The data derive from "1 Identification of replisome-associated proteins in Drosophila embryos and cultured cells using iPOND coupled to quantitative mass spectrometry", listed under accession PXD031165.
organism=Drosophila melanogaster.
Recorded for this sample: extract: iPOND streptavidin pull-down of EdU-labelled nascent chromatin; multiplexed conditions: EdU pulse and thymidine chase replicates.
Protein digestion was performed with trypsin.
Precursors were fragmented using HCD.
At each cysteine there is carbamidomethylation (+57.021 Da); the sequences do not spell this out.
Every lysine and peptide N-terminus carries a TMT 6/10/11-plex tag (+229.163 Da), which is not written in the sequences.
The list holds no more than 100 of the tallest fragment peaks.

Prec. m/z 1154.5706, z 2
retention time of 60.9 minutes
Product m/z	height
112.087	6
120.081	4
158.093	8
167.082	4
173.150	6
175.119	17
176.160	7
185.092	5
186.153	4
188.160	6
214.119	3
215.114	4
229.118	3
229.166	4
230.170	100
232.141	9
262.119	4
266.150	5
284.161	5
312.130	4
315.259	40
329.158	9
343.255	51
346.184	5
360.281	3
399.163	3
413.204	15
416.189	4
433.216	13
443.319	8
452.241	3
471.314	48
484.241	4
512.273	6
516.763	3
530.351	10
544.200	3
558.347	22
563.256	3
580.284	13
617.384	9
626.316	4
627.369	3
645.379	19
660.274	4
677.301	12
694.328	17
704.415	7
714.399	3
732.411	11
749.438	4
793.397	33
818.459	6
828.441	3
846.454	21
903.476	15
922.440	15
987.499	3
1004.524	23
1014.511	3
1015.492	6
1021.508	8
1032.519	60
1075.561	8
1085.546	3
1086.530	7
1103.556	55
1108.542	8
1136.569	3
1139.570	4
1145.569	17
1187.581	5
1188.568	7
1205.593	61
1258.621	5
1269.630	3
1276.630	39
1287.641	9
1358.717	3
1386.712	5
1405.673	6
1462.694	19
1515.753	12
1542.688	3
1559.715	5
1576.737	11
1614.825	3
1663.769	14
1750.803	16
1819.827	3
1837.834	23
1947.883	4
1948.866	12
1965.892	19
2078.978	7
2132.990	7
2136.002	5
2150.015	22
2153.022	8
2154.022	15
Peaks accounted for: {"175.119": "y1", "232.141": "y2", "346.184": "y3", "433.216": "y4", "580.284": "y5", "694.328": "y6", "793.397": "y7", "922.440": "y8", "1021.508": "y9", "1108.542": "y10", "1205.593": "y11", "1276.630": "y12", "1405.673": "y13", "1462.694": "y14", "1576.737": "y15", "1663.769": "y16", "1750.803": "y17", "1837.834": "y18", "1965.892": "y19", "343.255": "b1", "471.314": "b2", "558.347": "b3", "645.379": "b4", "732.411": "b5", "846.454": "b6", "903.476": "b7", "1032.519": "b8", "1103.556": "b9", "1287.641": "b11", "1386.712": "b12", "1515.753": "b13", "1614.825": "b14", "158.093": "y1-NH3", "215.114": "y2-NH3", "329.158": "y3-NH3", "416.189": "y4-NH3", "563.256": "y5-NH3", "677.301": "y6-NH3", "1187.581": "y11-H2O", "1188.568": "y11-NH3", "1258.621": "y12-H2O", "1559.715": "y15-NH3", "1819.827": "y18-H2O", "1947.883": "y19-H2O", "1948.866": "y19-NH3", "627.369": "b4-H2O", "714.399": "b5-H2O", "828.441": "b6-H2O", "1014.511": "b8-H2O", "1015.492": "b8-NH3", "1085.546": "b9-H2O", "1086.530": "b9-NH3", "1269.630": "b11-H2O", "315.259": "a1", "443.319": "a2", "530.351": "a3", "617.384": "a4", "704.415": "a5", "818.459": "a6", "1004.524": "a8", "1075.561": "a9", "1358.717": "a12", "1145.569": "precursor-H2O++", "167.082": "int. PS-H2O", "185.092": "int. PS", "214.119": "int. VN", "229.118": "int. VE", "262.119": "int. NF", "266.150": "int. PSV-H2O", "284.161": "int. PSV", "413.204": "int. PSVE", "512.273": "int. PSVEV", "626.316": "int. PSVEVN", "112.087": "Imm-R-NH3", "120.081": "Imm-F", "230.170": "intact tag"}
Candidate peptides:
#1 IQSSSNGEAPSVEVNFSNGR	99%
PTMs: only the fixed ones
Calculated monoisotopic mass: 2307.1294 Da
Precursor mass error: -1.2 ppm
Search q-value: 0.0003
From protein: polyribonucleotide nucleotidyltransferase (PNPase, Q5U1D1)
Protein's organism: Drosophila melanogaster
Observed mass: 2307.127 Da